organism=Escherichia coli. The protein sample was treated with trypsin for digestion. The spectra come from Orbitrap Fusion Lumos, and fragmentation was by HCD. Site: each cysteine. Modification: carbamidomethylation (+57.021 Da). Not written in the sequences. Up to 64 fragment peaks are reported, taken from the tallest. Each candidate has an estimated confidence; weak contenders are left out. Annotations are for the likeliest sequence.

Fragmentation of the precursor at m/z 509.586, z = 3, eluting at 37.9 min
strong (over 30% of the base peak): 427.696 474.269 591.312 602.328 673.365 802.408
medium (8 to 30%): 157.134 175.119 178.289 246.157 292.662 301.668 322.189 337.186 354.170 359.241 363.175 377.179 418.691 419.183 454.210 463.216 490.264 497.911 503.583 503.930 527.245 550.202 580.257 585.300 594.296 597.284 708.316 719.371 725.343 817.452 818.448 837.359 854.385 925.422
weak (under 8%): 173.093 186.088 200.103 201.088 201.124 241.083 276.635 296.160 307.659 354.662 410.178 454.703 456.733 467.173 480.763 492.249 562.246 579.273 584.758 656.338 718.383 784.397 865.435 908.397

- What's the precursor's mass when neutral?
  The m/z less the proton mass (1.00728), all multiplied by 3, is 1525.736 Da.

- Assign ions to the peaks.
  - y1, 175.119
- y2, 246.157
- y3, 359.241
- y4, 474.269
- y5, 602.328
- y5++, 301.668
- y6, 673.365
- y6++, 337.186
- y7, 802.408
- b5, 597.284
- b6, 725.343
- b6++, 363.175
- b7, 854.385
- b7++, 427.696
- b8, 925.422
- b8++, 463.216
- b9++, 527.245
- b10++, 584.758
- y5-NH3, 585.300
- y5-H2O++, 292.662
- y6-NH3, 656.338
- y7-H2O, 784.397
- y8-H2O++, 456.733
- b4-NH3, 467.173
- b5-H2O, 579.273
- b5-NH3, 580.257
- b6-NH3, 708.316
- b6-H2O++, 354.170
- b6-NH3++, 354.662
- b7-NH3, 837.359
- b7-H2O++, 418.691
- b7-NH3++, 419.183
- b8-NH3, 908.397
- b8-H2O++, 454.210
- b8-NH3++, 454.703
- p-H2O+++, 503.583
- internal EA-CO, 173.093
- internal AQ, 200.103
- internal EA, 201.088
- internal SL, 201.124

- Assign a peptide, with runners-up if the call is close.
  QMHSLQEAQDIAR (near certain)

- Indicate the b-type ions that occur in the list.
  b5, b6, b7, b8, b9 and b10.

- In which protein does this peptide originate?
  S-ribosylhomocysteine lyase (luxS, Q8X902), residues 132 to 144.

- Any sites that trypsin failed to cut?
  Zero missed sites.

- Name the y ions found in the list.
  y1, y2, y3, y4, y5, y6 and y7.